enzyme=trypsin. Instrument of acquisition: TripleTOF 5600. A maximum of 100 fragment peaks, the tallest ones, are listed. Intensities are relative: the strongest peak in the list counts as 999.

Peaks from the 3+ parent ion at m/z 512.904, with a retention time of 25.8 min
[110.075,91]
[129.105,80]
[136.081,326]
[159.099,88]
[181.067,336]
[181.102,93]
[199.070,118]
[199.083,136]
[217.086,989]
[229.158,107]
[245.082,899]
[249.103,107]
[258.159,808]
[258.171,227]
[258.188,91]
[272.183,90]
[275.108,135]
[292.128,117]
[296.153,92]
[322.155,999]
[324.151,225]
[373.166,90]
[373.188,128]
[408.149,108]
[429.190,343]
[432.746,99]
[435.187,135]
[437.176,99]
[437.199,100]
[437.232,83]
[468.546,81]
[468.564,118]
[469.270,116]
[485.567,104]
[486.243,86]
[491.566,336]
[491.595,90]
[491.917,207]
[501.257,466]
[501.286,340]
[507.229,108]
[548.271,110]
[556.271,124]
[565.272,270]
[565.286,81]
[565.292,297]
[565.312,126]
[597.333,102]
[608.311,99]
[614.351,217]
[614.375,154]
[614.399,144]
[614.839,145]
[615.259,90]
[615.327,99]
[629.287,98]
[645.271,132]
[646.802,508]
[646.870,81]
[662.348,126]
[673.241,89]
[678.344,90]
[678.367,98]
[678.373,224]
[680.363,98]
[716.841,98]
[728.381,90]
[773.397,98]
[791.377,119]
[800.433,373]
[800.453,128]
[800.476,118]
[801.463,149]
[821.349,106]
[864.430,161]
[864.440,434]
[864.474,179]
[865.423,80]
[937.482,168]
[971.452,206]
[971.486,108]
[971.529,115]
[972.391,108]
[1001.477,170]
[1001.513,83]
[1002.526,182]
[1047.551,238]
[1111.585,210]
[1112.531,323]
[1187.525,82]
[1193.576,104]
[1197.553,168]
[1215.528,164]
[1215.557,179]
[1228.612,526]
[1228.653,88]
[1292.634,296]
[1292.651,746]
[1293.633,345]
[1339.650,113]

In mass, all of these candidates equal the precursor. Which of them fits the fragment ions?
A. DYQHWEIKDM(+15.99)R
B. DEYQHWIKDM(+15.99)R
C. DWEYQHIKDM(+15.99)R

Answer: B
Matching the b and y ions to the spectrum gives 6 for A, 15 for B and 6 for C.

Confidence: very strong, 99%
Peak assignments:
* 110.08 = H immonium
* 217.09 = a2+
* 245.08 = b2+
* 258.16 = y2-CH4SO+
* 322.16 = y2+
* 373.19 = y3-CH4SO+
* 408.15 = b3+
* 429.19 = internal YQH
* 437.18 = y3+
* 437.23 = internal HWI
* 491.57 = prec-CH4SO+++
* 501.26 = y7++
* 501.29 = y4-CH4SO+
* 507.23 = prec-NH3+++
* 548.27 = y4-NH3+
* 556.27 = y8-H2O++
* 565.27 = y4+
* 565.29 = y8++
* 565.29 = internal QHWI
* 614.38 = y5-CH4SO+
* 645.27 = a5+
* 646.80 = y9++
* 673.24 = b5+
* 678.37 = y5+
* 800.45 = y6-CH4SO+
* 864.44 = y6+
* 972.39 = b7+
* 1001.51 = y7+
* 1111.59 = y8-H2O+
* 1112.53 = y8-NH3+
* 1197.55 = b9-H2O+
* 1215.56 = b9+
* 1292.63 = y9+
* 1293.63 = y9+ M+1